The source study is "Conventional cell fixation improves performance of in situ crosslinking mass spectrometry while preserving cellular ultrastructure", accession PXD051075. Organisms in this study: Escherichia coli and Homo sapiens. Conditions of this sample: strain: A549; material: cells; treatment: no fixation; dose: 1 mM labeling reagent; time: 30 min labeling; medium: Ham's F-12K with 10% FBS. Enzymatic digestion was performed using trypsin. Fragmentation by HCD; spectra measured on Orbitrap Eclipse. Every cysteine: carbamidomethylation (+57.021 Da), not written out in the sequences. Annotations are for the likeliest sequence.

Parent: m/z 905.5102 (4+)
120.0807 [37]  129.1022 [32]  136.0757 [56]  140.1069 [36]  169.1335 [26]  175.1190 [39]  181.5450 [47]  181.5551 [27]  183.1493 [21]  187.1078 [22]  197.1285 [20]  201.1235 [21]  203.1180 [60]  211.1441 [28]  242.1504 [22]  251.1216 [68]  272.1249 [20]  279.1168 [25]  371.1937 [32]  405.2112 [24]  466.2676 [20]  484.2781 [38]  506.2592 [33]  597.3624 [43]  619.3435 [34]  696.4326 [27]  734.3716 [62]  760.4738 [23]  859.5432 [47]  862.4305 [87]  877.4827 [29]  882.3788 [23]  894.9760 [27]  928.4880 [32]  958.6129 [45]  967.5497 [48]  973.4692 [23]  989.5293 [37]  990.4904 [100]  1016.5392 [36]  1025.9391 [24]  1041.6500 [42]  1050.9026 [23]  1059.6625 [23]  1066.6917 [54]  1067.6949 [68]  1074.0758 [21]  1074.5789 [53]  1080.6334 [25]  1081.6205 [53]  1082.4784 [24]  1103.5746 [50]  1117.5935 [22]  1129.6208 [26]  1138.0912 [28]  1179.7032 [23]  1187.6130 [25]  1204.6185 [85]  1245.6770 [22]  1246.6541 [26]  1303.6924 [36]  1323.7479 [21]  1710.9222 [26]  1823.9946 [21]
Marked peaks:
- y8, 990.4904
- y7, 862.4305
- y10, 1204.6185
- a2, 251.1216
- y6, 734.3716
- y19^2+, 1081.6205
- y9, 1103.5746
- y17-18^2+, 967.5497
- PVSSLI internal, 597.3624
- y1, 175.1190
- PVSSL internal, 484.2781
- Imm-F, 120.0807
- y11, 1303.6924
- y5, 619.3435
- y4, 506.2592
- PVSS internal, 371.1937
- b2, 279.1168
- y3, 405.2112
- y8-17, 973.4692
- y16, 1823.9946
- GVD internal, 272.1249
Peptide call: FMPVSSLIVGVDLVPIKPLPNVVTLQQDITTER, 90%
PTMs: none
Molecular formula: C165H276N40O48S
Mass error: +0.3 ppm
Bonds covered: 13 of 32
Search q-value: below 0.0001
Source protein: pre-rRNA 2'-O-ribose RNA methyltransferase FTSJ3 (FTSJ3, Q8IY81)
Species: Homo sapiens
Measured neutral mass: 3618.012 Da